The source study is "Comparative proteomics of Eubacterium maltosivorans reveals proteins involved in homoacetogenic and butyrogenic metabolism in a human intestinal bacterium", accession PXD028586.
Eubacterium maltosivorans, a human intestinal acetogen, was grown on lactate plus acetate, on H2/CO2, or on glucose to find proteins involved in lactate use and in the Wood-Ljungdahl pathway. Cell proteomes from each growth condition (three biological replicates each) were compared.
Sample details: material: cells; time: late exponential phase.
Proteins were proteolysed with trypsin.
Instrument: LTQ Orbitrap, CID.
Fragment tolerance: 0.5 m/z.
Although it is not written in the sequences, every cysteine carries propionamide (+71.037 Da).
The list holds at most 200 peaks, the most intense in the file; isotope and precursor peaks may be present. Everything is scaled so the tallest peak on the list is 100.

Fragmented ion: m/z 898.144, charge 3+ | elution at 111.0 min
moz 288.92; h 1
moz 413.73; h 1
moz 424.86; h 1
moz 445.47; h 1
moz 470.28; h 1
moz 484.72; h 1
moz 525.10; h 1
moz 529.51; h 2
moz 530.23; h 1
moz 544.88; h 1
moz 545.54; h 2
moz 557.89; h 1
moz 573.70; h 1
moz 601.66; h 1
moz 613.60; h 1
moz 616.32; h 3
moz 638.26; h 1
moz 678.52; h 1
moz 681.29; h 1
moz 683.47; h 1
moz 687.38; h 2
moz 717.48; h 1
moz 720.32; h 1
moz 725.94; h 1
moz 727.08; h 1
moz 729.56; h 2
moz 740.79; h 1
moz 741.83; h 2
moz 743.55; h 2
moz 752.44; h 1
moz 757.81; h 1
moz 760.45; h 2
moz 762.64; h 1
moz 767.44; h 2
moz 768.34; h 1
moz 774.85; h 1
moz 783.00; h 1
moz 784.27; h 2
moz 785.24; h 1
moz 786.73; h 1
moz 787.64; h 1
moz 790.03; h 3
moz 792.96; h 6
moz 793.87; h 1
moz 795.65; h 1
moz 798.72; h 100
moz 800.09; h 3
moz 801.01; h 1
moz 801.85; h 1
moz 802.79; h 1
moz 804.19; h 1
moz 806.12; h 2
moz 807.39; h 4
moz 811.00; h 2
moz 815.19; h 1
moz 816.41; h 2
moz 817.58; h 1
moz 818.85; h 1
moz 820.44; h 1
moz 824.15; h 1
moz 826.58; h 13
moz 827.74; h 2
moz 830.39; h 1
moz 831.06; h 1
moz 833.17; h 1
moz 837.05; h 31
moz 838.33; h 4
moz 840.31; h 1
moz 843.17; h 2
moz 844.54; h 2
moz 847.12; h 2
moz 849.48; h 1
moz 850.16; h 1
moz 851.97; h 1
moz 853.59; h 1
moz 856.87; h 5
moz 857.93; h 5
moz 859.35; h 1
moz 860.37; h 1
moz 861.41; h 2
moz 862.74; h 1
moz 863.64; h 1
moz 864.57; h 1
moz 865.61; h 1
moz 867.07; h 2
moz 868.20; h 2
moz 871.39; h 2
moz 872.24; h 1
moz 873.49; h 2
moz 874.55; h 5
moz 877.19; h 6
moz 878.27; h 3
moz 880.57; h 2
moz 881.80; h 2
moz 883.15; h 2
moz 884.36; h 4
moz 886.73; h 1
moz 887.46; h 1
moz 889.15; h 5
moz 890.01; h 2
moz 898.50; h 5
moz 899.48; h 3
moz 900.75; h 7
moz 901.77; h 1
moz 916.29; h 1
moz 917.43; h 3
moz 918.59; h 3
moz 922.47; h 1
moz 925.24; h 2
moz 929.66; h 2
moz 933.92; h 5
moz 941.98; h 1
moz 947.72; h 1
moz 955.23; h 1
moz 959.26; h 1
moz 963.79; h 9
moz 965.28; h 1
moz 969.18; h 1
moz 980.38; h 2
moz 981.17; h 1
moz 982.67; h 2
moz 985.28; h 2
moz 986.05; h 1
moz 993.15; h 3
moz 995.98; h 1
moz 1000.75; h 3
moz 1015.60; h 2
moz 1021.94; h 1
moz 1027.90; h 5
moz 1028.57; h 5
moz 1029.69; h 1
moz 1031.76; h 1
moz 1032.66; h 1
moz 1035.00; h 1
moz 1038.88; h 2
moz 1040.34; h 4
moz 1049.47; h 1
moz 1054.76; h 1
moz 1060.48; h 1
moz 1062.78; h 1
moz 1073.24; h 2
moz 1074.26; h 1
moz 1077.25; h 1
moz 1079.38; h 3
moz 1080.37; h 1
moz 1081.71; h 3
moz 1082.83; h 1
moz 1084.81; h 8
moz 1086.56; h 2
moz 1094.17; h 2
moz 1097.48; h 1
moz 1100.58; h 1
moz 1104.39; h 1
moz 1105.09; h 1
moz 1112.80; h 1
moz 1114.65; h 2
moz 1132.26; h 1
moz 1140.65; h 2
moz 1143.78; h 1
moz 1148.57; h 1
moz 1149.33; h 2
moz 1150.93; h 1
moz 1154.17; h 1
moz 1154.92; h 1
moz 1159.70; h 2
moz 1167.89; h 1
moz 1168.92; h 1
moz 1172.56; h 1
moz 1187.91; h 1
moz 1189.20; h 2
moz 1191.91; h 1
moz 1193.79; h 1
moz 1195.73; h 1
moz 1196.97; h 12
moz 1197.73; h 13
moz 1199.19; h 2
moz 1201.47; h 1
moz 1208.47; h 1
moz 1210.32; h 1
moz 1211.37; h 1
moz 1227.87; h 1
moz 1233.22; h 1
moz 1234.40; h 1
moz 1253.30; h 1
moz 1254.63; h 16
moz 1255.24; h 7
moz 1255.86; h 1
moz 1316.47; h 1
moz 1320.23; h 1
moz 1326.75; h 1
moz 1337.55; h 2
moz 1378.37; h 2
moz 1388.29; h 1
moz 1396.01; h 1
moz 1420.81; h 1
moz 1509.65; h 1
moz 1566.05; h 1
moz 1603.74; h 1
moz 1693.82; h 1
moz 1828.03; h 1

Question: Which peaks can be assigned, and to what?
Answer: 616.32 -> y6 | 729.56 -> y7 | 826.58 -> y8 | 807.39 -> y14^2 | 856.87 -> y15^2 | 963.79 -> y17^2 | 1027.90 -> y18^2 | 1084.81 -> y19^2 | 1196.97 -> y21^2 | 798.72 -> y21^3 | 1254.63 -> y22^2 | 837.05 -> y22^3 | 1079.38 -> b10 | 790.03 -> b14^2 | 847.12 -> b15^2 | 933.92 -> b16^2 | 827.74 -> y8 M+1 | 1080.37 -> b10 M+1

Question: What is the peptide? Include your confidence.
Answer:
1. ALDPQLENVVEEKLNCPISPIGSR: 99%

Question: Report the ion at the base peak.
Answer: The signal at m/z 798.72 is annotated y21^3: the last 21 residues (PQLENVVEEKLNCPISPIGSR), charge 3+.

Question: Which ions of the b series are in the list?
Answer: b10, b14, b15 and b16.